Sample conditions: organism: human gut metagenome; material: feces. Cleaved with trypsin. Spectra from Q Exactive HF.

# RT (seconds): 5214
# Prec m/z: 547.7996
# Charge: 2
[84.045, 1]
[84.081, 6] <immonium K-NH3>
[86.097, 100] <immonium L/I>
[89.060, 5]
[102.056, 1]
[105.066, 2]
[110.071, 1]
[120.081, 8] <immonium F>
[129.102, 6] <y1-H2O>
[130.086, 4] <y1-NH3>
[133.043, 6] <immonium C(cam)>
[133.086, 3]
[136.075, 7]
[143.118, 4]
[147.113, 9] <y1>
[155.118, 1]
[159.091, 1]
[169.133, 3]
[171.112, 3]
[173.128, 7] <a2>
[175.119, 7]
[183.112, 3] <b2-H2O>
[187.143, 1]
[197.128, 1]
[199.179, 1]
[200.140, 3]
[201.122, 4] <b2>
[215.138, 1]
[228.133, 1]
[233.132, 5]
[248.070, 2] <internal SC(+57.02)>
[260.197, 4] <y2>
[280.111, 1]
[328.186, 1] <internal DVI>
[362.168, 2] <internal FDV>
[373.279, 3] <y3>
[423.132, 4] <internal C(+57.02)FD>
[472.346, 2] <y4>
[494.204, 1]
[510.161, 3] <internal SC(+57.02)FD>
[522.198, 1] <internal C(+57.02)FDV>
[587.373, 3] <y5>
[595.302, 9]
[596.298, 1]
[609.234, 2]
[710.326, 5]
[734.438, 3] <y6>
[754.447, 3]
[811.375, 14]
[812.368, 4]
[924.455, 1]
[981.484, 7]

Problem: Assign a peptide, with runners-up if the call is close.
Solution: ISC(+57.02)FDVILK
Chance of being right: 0.98

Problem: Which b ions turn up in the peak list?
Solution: b2.